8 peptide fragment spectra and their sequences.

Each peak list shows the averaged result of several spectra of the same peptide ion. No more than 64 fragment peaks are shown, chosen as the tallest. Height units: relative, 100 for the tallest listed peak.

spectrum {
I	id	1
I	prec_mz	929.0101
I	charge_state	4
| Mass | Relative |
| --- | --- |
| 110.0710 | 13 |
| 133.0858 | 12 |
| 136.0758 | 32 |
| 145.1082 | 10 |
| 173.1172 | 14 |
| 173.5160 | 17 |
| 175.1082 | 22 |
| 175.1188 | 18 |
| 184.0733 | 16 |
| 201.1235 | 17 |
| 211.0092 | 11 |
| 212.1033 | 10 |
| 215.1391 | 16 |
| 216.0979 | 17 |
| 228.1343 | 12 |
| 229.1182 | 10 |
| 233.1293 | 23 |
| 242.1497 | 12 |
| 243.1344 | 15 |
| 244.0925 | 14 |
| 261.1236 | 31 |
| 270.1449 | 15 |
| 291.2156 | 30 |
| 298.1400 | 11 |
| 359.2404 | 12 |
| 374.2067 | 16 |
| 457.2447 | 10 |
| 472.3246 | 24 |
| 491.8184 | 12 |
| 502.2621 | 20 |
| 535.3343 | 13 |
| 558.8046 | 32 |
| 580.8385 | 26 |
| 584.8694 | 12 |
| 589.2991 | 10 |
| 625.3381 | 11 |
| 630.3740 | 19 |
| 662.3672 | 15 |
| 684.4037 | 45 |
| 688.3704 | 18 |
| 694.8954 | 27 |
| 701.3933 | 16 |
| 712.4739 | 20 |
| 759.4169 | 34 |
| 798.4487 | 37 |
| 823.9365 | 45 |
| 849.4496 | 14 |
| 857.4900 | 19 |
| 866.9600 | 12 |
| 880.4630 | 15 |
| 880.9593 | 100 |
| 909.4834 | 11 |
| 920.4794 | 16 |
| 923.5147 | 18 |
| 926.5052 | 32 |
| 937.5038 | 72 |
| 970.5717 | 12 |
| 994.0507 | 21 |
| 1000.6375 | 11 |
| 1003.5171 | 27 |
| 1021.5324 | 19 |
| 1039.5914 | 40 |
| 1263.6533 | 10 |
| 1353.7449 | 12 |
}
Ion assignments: 136.08 = immonium Y; 145.11 = whole tag; 175.12 = y1; 201.12 = internal-LS; 212.10 = internal-NP; 215.14 = internal-IT; 216.10 = internal-TN; 228.13 = internal-QV; 229.12 = internal-VE; 233.13 = internal-PY-CO; 242.15 = internal-LQ; 244.09 = internal-EN; 261.12 = internal-PY; 359.24 = y3; 374.21 = internal-IPY; 472.32 = y4; 491.82 = b7-H2O(2+); 580.84 = b8(2+); 589.30 = internal-PYITN; 630.37 = b9(2+); 684.40 = y6; 688.37 = internal-PYITNV; 694.90 = b10(2+); 759.42 = b11(2+); 798.45 = y7; 823.94 = b12(2+); 880.96 = b13(2+); 909.48 = y8-NH3; 926.51 = y8; 937.50 = b14(2+); 994.05 = b15(2+); 1000.64 = b7; 1039.59 = y9; 1353.74 = y12
Likeliest peptide: (itraq4)-K(itraq4)GQVLSVC(cam)VEEENIIPYITNVLQNPDLALR
Certainty: near certain, 99%
Modified residues: an iTRAQ 4-plex tag on the N-terminus, an iTRAQ 4-plex tag on K1 and carbamidomethylation on C8
Matched intensity: 64%

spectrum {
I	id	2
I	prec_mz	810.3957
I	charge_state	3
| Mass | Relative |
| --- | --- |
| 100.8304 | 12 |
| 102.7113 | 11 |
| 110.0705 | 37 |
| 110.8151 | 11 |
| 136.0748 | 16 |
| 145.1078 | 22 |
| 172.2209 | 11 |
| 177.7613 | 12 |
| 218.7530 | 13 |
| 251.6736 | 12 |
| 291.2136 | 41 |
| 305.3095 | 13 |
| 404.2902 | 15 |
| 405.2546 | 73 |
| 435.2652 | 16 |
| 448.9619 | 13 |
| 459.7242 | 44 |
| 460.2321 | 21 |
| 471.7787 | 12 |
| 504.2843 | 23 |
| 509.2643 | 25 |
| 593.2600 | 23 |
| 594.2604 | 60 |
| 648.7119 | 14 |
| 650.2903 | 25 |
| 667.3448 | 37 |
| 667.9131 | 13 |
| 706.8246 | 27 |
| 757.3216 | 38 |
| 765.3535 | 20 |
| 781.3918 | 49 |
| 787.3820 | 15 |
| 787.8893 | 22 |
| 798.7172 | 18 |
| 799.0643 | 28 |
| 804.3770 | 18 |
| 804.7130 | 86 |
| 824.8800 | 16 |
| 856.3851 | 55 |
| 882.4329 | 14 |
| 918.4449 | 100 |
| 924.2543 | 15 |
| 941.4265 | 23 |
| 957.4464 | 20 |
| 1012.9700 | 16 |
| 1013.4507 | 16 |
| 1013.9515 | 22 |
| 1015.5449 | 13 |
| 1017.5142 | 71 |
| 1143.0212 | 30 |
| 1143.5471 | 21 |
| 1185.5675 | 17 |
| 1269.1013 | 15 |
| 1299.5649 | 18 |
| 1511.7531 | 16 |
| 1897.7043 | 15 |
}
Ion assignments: 110.07 = immonium H; 136.07 = immonium Y; 145.11 = whole tag; 291.21 = y1; 405.25 = y2; 459.72 = y6(2+); 460.23 = y6(2+) 13C; 509.26 = y7(2+); 594.26 = b4; 667.34 = y4; 757.32 = b5; 781.39 = y5; 787.38 = y12(2+); 787.89 = y12(2+) 13C; 804.38 = parent-H2O(3+); 804.71 = parent-NH3(3+); 824.88 = b13(2+); 856.39 = b6; 918.44 = y6; 957.45 = b7; 1012.97 = b16(2+); 1017.51 = y7; 1299.56 = b10; 1511.75 = b12
Likeliest peptide: (itraq4)-GYNDYVTNNNIVHNFDNK(itraq4)
Certainty: near certain, 99%
Modified residues: an iTRAQ 4-plex tag on the N-terminus and an iTRAQ 4-plex tag on K18
Matched intensity: 63%

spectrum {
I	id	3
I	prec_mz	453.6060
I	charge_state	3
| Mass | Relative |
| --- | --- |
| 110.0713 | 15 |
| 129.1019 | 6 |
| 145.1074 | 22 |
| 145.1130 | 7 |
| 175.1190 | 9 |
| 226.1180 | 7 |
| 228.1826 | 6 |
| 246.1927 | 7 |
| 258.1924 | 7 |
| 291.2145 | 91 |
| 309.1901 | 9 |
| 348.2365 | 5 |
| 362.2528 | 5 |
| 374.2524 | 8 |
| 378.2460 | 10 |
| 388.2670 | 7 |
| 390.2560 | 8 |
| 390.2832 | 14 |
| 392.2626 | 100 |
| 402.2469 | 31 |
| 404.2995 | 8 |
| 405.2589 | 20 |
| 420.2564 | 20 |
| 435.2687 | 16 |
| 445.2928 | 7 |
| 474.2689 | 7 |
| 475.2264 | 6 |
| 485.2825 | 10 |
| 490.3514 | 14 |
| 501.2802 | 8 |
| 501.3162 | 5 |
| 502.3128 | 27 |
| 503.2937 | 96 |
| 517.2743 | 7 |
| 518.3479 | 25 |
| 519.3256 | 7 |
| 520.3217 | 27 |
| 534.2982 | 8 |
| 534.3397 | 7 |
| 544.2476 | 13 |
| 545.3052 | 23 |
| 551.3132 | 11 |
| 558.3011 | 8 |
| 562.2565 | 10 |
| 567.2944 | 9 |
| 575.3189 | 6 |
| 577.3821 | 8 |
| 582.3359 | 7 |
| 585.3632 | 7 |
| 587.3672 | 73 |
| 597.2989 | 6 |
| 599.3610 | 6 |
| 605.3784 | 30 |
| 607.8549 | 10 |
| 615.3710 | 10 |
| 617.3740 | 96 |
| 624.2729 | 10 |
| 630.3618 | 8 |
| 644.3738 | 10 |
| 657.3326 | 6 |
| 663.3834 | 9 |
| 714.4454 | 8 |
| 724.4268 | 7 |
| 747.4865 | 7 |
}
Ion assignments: 110.07 = immonium H; 145.11 = whole tag; 226.12 = internal-PQ; 258.19 = b1; 291.21 = y1; 309.19 = y4(2+); 374.25 = y2-H2O; 392.26 = y2; 405.26 = b2; 490.35 = a3; 502.31 = y3-H2O; 503.29 = y3-NH3; 518.35 = b3; 520.32 = y3; 551.31 = y8(2+); 577.38 = a4; 587.37 = b4-H2O; 599.36 = y4-H2O; 605.38 = b4; 617.37 = y4; 724.43 = b5-H2O
Likeliest peptide: (itraq4)-LFLSHPQTK(itraq4)
Certainty: near certain, 99%
Modified residues: an iTRAQ 4-plex tag on the N-terminus and an iTRAQ 4-plex tag on K9
Matched intensity: 64%

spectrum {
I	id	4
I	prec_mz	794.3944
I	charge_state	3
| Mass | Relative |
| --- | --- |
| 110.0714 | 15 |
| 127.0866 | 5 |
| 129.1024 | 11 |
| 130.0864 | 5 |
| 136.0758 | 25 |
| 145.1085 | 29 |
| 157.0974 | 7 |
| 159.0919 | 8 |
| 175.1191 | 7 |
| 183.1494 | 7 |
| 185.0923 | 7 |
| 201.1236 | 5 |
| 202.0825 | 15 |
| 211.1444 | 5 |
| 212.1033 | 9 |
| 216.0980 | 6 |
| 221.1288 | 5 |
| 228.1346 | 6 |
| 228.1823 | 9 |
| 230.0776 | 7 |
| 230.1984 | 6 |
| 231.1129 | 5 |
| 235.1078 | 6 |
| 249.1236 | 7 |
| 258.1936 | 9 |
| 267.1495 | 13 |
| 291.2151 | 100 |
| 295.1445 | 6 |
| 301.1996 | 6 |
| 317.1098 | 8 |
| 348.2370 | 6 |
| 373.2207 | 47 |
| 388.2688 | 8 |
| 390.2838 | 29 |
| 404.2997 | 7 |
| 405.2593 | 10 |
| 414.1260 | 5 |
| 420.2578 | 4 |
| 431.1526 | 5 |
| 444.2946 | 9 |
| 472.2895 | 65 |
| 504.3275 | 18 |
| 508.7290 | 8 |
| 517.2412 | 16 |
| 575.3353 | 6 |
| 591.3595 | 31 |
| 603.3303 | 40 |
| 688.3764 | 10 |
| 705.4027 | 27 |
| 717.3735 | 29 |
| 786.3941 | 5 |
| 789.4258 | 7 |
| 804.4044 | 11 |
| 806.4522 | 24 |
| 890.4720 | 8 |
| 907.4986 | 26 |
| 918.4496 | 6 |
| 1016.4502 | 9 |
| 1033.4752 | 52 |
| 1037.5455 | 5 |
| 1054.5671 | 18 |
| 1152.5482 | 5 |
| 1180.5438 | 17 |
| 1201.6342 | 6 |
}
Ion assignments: 145.11 = whole tag; 202.08 = internal-NS; 216.10 = internal-TN; 221.13 = internal-FT-CO; 230.08 = internal-ND; 230.20 = a1; 231.11 = internal-VM; 249.12 = internal-FT; 258.19 = b1; 267.15 = internal-FF-CO; 291.22 = y1; 295.14 = internal-FF; 317.11 = internal-SND; 373.22 = b2; 390.28 = y2; 431.15 = internal-NSND; 444.29 = a3; 472.29 = b3; 504.33 = y3; 575.34 = a4; 591.36 = y4; 603.33 = b4; 688.38 = y5-NH3; 705.40 = y5; 717.37 = b5; 786.39 = b6-H2O; 789.43 = y6-NH3; 804.40 = b6; 806.45 = y6; 890.47 = y7-NH3; 907.50 = y7; 918.45 = b7; 1016.45 = b8-NH3; 1033.48 = b8; 1037.55 = y8-NH3; 1054.57 = y8; 1152.55 = a9; 1180.54 = b9; 1201.63 = y9
Likeliest peptide: (itraq4)-IDVMNSNDFFFTTNSNVK(itraq4)
Certainty: near certain, 99%
Modified residues: an iTRAQ 4-plex tag on the N-terminus and an iTRAQ 4-plex tag on K18
Matched intensity: 78%

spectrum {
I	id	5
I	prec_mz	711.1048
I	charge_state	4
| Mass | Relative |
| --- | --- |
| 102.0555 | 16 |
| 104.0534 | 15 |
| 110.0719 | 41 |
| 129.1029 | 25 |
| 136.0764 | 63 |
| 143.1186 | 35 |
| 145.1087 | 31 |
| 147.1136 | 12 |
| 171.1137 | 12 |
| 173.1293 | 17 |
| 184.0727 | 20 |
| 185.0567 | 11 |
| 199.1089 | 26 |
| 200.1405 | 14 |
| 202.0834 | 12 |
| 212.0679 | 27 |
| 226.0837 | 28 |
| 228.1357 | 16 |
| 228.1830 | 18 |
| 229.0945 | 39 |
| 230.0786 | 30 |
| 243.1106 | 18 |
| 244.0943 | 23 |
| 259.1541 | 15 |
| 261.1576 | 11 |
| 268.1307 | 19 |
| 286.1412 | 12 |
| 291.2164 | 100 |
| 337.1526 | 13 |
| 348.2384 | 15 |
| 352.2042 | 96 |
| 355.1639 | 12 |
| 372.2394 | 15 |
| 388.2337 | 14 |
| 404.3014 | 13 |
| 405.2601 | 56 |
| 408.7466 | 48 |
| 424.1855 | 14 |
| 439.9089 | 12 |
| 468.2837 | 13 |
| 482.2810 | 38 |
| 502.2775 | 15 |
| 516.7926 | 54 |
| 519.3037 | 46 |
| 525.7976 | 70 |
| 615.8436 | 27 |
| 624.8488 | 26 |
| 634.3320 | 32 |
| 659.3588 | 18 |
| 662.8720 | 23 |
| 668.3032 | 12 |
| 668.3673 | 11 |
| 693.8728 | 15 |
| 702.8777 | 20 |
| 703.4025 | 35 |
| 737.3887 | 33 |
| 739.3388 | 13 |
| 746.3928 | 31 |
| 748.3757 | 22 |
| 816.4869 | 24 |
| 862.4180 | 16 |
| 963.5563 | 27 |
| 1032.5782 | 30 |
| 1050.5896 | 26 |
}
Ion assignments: 102.06 = immonium E; 145.11 = whole tag; 171.11 = internal-PT-CO; 199.11 = internal-PT; 202.08 = internal-ND-CO; 226.08 = internal-EN-H2O; 229.09 = internal-NN; 230.08 = internal-ND; 244.09 = internal-EN; 261.16 = internal-LF; 268.13 = internal-SPT-H2O; 286.14 = internal-SPT; 291.22 = y1; 352.20 = b4(2+); 388.23 = y2-NH3; 405.26 = y2; 408.75 = b5(2+); 482.28 = b6(2+); 502.28 = y3-NH3; 516.79 = b7-H2O(2+); 519.30 = y3; 525.80 = b7(2+); 615.84 = b9-H2O(2+); 624.85 = b9(2+); 634.33 = y4; 659.36 = b10-H2O(2+); 668.37 = b10(2+); 702.88 = b11-H2O(2+); 703.40 = b4; 746.39 = b12-H2O(2+); 748.38 = y5; 816.49 = b5; 862.42 = y6; 963.56 = b6; 1032.58 = b7-H2O; 1050.59 = b7
Likeliest peptide: (itraq4)-K(itraq4)GNDLFSPTSSSIENNNNDNNK(itraq4)
Certainty: near certain, 99%
Modified residues: an iTRAQ 4-plex tag on the N-terminus, an iTRAQ 4-plex tag on K1 and an iTRAQ 4-plex tag on K22
Matched intensity: 68%

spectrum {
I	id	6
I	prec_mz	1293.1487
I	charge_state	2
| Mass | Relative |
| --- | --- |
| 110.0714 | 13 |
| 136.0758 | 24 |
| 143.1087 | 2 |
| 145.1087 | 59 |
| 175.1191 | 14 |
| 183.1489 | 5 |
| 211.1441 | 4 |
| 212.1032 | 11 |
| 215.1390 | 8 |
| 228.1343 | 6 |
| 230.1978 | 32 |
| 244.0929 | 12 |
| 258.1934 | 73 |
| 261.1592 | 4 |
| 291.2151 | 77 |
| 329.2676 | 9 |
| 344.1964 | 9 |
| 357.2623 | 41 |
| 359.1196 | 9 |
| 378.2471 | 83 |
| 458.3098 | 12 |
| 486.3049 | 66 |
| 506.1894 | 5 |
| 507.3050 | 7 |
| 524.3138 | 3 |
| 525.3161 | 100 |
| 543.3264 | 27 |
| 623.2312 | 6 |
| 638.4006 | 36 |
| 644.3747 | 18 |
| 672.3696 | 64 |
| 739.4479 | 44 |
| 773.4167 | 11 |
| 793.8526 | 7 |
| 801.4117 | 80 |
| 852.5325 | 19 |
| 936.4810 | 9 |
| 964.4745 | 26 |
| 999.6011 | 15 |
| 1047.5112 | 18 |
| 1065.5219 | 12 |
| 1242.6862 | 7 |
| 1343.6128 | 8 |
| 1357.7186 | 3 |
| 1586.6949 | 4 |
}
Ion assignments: 136.08 = immonium Y; 145.11 = whole tag; 215.14 = internal-LT; 230.20 = a1; 244.09 = internal-NE; 258.19 = b1; 261.16 = internal-FL; 291.22 = y1; 329.27 = a2; 357.26 = b2; 359.12 = internal-DNE; 378.25 = y2; 458.31 = a3; 486.30 = b3; 506.19 = internal-DNEF; 507.31 = y3-H2O; 525.32 = y3; 543.33 = b4; 638.40 = y4; 644.37 = a5; 672.37 = b5; 739.45 = y5; 773.42 = a6; 801.41 = b6; 852.53 = y6; 936.48 = a7; 964.47 = b7; 999.60 = y7; 1047.51 = b8-H2O; 1065.52 = b8; 1242.69 = y9; 1343.61 = b10; 1357.72 = y10; 1586.69 = b12
Likeliest peptide: (itraq4)-LVEGEEYTYDNEFLTIFSK(itraq4)
Certainty: near certain, 99%
Modified residues: an iTRAQ 4-plex tag on the N-terminus and an iTRAQ 4-plex tag on K19
Matched intensity: 93%

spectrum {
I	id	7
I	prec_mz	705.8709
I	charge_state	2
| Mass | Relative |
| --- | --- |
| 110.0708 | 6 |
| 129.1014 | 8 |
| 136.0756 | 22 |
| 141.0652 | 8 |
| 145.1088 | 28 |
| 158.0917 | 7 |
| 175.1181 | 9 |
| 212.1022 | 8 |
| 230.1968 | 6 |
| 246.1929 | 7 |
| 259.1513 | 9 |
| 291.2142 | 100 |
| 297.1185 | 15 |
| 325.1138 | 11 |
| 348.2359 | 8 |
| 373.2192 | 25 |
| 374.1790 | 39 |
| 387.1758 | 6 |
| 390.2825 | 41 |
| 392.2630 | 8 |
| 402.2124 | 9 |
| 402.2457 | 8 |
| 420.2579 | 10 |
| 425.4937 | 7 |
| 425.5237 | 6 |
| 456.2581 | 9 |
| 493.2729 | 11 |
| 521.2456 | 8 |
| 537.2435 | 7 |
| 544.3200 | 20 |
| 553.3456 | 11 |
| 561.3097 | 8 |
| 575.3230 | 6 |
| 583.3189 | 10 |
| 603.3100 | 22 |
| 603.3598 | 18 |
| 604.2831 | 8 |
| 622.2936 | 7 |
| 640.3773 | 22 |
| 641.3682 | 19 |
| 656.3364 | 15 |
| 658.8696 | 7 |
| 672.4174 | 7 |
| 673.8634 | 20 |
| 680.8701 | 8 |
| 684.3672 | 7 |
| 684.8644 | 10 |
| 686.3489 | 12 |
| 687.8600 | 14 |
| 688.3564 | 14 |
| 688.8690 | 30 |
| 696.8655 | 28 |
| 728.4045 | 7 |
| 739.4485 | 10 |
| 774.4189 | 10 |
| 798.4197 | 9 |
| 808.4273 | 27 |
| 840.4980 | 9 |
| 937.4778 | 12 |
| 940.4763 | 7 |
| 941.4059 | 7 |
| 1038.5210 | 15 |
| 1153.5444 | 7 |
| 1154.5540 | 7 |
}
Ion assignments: 136.08 = immonium Y; 145.11 = whole tag; 158.09 = y1-NH3; 175.12 = y1; 230.20 = a1; 373.22 = b2; 456.26 = b3-H2O; 544.32 = y5; 575.32 = a4; 603.31 = b4; 686.35 = b5-H2O; 696.87 = parent-H2O(2+); 808.43 = y7; 937.48 = y8; 1038.52 = y9; 1153.54 = y10; 1154.55 = y10 13C
Likeliest peptide: (itraq4)-LDTETYGQALR
Certainty: near certain, 99%
Modified residues: an iTRAQ 4-plex tag on the N-terminus
Matched intensity: 29%

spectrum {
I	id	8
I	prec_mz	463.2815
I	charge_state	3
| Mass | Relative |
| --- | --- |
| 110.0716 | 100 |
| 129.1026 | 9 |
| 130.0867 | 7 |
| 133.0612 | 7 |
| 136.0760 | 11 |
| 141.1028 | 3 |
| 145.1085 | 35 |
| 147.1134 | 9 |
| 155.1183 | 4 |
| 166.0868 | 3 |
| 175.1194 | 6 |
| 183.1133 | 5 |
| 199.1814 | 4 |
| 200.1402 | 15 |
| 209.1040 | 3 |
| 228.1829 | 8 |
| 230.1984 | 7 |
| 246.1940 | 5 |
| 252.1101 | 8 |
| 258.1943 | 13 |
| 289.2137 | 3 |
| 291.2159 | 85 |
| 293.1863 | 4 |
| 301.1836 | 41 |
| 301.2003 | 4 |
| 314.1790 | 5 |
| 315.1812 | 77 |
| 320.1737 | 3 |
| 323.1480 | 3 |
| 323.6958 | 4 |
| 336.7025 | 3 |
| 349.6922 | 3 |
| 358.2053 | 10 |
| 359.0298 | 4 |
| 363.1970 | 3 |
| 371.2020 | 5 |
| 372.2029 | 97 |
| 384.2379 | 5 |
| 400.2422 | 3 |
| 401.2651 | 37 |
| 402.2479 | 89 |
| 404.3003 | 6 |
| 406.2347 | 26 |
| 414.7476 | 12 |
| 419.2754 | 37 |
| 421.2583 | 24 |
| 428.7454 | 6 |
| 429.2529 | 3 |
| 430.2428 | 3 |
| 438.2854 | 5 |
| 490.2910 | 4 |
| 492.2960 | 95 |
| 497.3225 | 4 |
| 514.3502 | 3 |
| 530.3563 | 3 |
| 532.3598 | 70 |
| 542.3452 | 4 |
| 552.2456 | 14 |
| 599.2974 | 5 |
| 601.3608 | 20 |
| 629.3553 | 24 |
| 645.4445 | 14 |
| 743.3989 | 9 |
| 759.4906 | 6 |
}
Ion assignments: 110.07 = immonium H; 136.08 = immonium Y; 145.11 = whole tag; 209.10 = internal-AH; 230.20 = a1; 252.11 = internal-HN; 258.19 = b1; 291.22 = y1; 315.18 = b4(2+); 323.15 = internal-AHN; 363.20 = b5-H2O(2+); 372.20 = b5(2+); 401.27 = y2-H2O; 402.25 = y2-NH3; 419.28 = y2; 421.26 = b2; 428.75 = b6(2+); 429.25 = b6(2+) 13C; 492.30 = b3; 514.35 = y3-H2O; 532.36 = y3; 601.36 = a4; 629.36 = b4; 645.44 = y4; 743.40 = b5; 759.49 = y5
Likeliest peptide: (itraq4)-LYAHNIIQK(itraq4)
Certainty: near certain, 99%
Modified residues: an iTRAQ 4-plex tag on the N-terminus and an iTRAQ 4-plex tag on K9
Matched intensity: 77%

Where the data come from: Source species: Plasmodium falciparum. Fragmentation by HCD.